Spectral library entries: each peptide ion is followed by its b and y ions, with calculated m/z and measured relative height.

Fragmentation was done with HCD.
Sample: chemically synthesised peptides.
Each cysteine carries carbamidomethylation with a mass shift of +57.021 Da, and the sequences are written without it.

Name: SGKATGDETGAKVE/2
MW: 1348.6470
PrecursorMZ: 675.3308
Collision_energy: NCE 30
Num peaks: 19
148.060 100 y1
247.129 240 y2
273.156 260 b3
344.193 589 b4
375.224 220 y3
445.241 200 b5
503.282 110 y5
552.270 240 b12²⁺
601.804 999 b13²⁺
603.304 200 y12²⁺
617.289 190 b7
733.373 150 y7
847.379 140 b9
848.400 90 y8
905.421 410 y9
975.438 609 b11
1006.469 509 y10
1077.506 569 y11
1103.533 220 b12

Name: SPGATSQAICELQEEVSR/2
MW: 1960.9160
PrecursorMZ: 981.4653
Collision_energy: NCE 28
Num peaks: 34
175.119 60 y1
185.092 70 b2
242.114 160 b3
262.151 210 y2
313.151 270 b4
361.219 140 y3
414.198 240 b5
490.262 210 y4
501.230 70 b6
619.305 240 y5
629.289 200 b7
700.326 300 b8
731.354 10 y12²⁺
747.363 270 y6
813.410 350 b9
825.394 60 y14²⁺
860.447 260 y7
860.912 30 y15²⁺
889.423 80 y16²⁺
937.949 310 y17²⁺
973.441 230 b10
989.490 230 y8
1102.483 70 b11
1149.521 999 y9
1215.567 100 b12
1262.604 569 y10
1333.642 549 y11
1343.626 50 b13
1461.700 170 y12
1472.669 20 b14
1548.732 240 y13
1601.711 10 b15
1649.780 120 y14
1777.839 20 y16

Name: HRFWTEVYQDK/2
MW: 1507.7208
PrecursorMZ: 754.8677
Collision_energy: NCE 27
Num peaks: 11
147.113 333 y1
262.140 333 y2
553.262 500 y4
624.301 333 b9²⁺
652.330 333 y5
681.815 999 b10²⁺
857.405 333 b6
956.474 500 b7
1119.537 500 b8
1247.596 500 b9
1362.623 333 b10

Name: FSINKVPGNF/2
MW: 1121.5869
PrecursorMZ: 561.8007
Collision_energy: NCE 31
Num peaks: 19
166.086 170 y1
235.108 270 b2
280.129 100 y2
337.151 30 y3
348.192 10 b3
422.240 10 b8²⁺
434.203 999 y4
444.751 30 y8²⁺
462.235 60 b4
479.261 30 b9²⁺
533.272 80 y5
590.330 80 b5
661.367 90 y6
689.398 410 b6
775.410 200 y7
843.472 40 b8
888.494 90 y8
957.515 50 b9
975.526 80 y9

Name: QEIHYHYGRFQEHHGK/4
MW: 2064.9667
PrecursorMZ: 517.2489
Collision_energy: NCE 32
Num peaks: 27
147.113 439 y1
171.100 30 y3²⁺
204.134 757 y2
258.108 76 b2
336.161 45 b5²⁺
341.193 515 y3
371.193 30 b3
420.207 91 y10³⁺
441.714 30 y7²⁺
465.894 303 y11³⁺
478.252 106 y4
508.251 500 b4
520.248 333 y12³⁺
548.276 409 y9²⁺
565.934 833 y13³⁺
603.629 182 y14³⁺
629.807 999 y10²⁺
640.628 333 b15³⁺
646.643 76 y15³⁺
666.318 76 b10²⁺
671.315 45 b5
698.337 605 y11²⁺
730.347 45 b11²⁺
779.869 439 y12²⁺
794.868 30 b12²⁺
848.398 76 y13²⁺
863.398 61 b13²⁺

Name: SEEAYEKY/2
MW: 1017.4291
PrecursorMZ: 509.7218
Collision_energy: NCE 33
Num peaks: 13
182.081 310 y1
217.082 999 b2
301.645 50 y4²⁺
310.176 699 y2
337.163 20 y5²⁺
346.124 250 b3
417.162 80 b4
439.219 260 y3
580.225 10 b5
602.282 290 y4
673.319 330 y5
802.362 480 y6
931.404 30 y7

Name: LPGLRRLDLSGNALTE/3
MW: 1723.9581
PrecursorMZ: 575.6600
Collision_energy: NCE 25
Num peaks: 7
148.060 290 y1
249.108 589 y2
461.285 30 b8²⁺
646.875 100 b12²⁺
682.394 490 b13²⁺
738.936 999 b14²⁺
789.460 290 b15²⁺

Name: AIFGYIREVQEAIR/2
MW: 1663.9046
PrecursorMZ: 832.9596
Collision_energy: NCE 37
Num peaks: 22
175.119 999 y1
185.128 450 b2
288.203 50 y2
332.197 50 b3
359.240 380 y3
389.218 100 b4
488.283 80 y4
552.282 90 b5
557.322 50 y9²⁺
616.341 110 y5
653.843 50 b11²⁺
667.365 80 y11²⁺
715.410 190 y6
740.899 90 y12²⁺
821.467 90 b7
844.452 320 y7
950.509 80 b8
1049.578 100 b9
1177.636 120 b10
1306.679 260 b11
1377.716 230 b12
1490.800 100 b13

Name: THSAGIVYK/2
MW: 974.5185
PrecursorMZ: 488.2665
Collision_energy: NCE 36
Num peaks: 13
147.113 609 y1
239.114 999 b2
310.176 709 y2
326.146 150 b3
397.183 30 b4
409.245 240 y3
437.743 200 y8²⁺
454.204 240 b5
567.289 350 b6
579.350 50 y5
650.387 90 y6
666.357 120 b7
737.419 410 y7